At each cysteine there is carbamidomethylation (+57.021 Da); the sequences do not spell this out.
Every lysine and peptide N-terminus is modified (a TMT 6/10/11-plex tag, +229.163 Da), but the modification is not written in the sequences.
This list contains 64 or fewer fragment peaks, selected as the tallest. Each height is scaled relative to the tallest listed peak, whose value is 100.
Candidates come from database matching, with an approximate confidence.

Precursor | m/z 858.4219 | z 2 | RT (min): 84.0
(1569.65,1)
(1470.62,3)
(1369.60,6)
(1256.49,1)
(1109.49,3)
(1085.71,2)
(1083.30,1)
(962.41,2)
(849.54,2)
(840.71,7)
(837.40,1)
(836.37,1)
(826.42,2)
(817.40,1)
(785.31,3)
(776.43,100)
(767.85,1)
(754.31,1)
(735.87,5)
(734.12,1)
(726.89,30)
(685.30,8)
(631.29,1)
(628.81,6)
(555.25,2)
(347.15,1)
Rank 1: SSSNEEVM(ox)FLTVQ
Certainty: highly likely
Precursor error: +0.3 ppm; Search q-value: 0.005; Precursor neutral mass: 1714.829 Da; Residues whose order the peaks leave open: S1-V7
Explained peaks:
685.30,b10^2
1369.60,b10
1109.49,b8
1470.62,b11
849.54,precursor-H2O^2
962.41,b7
754.31,y6
1569.65,b12
347.15,y3
1256.49,b9
836.37,y7-NH3

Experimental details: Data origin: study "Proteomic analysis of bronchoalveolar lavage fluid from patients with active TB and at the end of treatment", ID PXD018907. The sample was taken from Homo sapiens. Exploratory study of the host proteome in bronchoalveolar lavage fluid supernatant from tuberculosis patients, comparing active pretreatment TB cases with clinically cured patients at the end of standard 6-month therapy (one of whom later relapsed). All ten patient samples were multiplexed in a single TMT 10-plex set and fractionated into 10 fractions before LC-MS. Sample conditions: material: bronchoalveolar lavage fluid supernatant; mixed groups: active TB pretreatment and end of treatment in one TMT set; extract: albumin and IgG depleted, C18 StageTip fractionated peptides; fraction: fraction 2. The peptides come from proteins digested with trypsin. The spectra come from Orbitrap Fusion Lumos, and fragmentation was by CID. Low-resolution MS/MS; allow 0.5 m/z on fragment masses.